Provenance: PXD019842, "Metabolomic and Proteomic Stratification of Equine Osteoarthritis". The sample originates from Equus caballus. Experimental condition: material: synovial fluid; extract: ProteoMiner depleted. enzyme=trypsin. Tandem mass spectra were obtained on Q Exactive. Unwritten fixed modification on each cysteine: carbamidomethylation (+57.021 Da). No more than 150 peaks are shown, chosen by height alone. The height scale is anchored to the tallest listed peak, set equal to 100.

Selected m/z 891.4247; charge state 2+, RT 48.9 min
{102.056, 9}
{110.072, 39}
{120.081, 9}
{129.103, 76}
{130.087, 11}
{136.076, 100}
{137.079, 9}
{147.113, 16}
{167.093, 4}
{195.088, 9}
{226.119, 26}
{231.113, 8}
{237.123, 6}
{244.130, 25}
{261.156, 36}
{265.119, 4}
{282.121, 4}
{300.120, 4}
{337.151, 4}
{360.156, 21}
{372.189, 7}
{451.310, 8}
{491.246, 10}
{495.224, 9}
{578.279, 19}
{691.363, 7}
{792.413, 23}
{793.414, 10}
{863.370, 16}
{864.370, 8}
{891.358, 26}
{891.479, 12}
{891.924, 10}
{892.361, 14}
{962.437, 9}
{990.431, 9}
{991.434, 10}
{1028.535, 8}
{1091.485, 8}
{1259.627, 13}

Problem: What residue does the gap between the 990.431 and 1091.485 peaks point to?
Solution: Gap 101.054: threonine (T), residue mass 101.048.

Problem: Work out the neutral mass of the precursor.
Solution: The expression (m/z − 1.00728) × 2 evaluates to 1780.835 Da.

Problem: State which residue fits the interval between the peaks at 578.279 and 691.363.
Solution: The spacing of 113.084 matches leucine or isoleucine (L/I), whose residue mass is 113.084.

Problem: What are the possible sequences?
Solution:
1) [-17.0265]-QFTYSSGHVTLSTENK (prob. 99%)

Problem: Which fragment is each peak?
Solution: 102.056: immonium E | 110.072: immonium H | 120.081: immonium F | 129.103: y1-18 | 130.087: y1-17 | 136.076: immonium Y | 137.079: immonium Y 13C | 147.113: y1 | 167.093: GH-28 internal | 195.088: GH internal | 231.113: a2 | 237.123: TY-28 internal | 244.130: y2-17 | 261.156: y2 | 265.119: TY internal | 282.121: SGH internal | 360.156: b3 | 372.189: y3-18 | 491.246: y4 | 578.279: y5 | 691.363: y6 | 792.413: y7 | 793.414: y7 13C | 962.437: a9 | 990.431: b9 | 991.434: b9 13C | 1028.535: y9 | 1091.485: b10 | 1259.627: y12

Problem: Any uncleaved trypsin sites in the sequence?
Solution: No site was missed.